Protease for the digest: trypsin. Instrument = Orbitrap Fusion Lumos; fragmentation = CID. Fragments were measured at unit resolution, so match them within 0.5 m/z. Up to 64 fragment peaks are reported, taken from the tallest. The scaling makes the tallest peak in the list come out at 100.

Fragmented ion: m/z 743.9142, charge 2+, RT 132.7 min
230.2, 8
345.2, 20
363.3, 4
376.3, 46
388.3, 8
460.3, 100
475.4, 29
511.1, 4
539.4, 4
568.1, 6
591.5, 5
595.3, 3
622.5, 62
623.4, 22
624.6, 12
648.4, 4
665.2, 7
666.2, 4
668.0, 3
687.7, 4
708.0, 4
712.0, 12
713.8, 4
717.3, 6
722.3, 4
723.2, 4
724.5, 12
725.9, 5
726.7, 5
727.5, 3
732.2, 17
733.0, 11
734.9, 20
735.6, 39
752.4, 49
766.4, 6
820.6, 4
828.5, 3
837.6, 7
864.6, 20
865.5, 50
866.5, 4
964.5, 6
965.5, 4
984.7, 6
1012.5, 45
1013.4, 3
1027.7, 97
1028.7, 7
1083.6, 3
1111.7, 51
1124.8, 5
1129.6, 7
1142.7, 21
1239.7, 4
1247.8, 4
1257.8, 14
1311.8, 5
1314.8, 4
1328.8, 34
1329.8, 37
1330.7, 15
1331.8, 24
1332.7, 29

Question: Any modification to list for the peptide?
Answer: Affirmative: a TMT 6/10/11-plex tag on the N-terminus and a TMT 6/10/11-plex tag on K8.

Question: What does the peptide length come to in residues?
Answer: A total of 8 residues.

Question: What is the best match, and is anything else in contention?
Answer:
#1 [+229.1629]-DDYEIFVK[+229.1629] 99%

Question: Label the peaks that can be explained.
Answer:
  460.3 b2+
  1027.7 y6+
  622.5 y3+
  1111.7 b7+
  865.5 b5+
  752.4 b4+
  376.3 y1+
  1012.5 b6+
  735.6 y4+
  475.4 y2+
  623.4 b3+
  1142.7 y7+
  864.6 y5+
  345.2 b1+
  734.9 parent-H2O++
  624.6 b3+ isotope
  724.5 a4+
  1028.7 y6+ isotope
  1124.8 y7-H2O+
  866.5 b5+ isotope
  595.3 a3+
  1013.4 b6+ isotope
  1083.6 a7+

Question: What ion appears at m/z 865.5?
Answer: That's b5+ at m/z 865.5, in other words the first 5 residues (DDYEI), charge 1+.

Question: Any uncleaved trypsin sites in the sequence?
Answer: No missed sites.

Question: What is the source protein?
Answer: Protein SON (SON, P18583), residues 1788 to 1795.

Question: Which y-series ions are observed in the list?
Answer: y1, y2, y3, y4, y5, y6 and y7.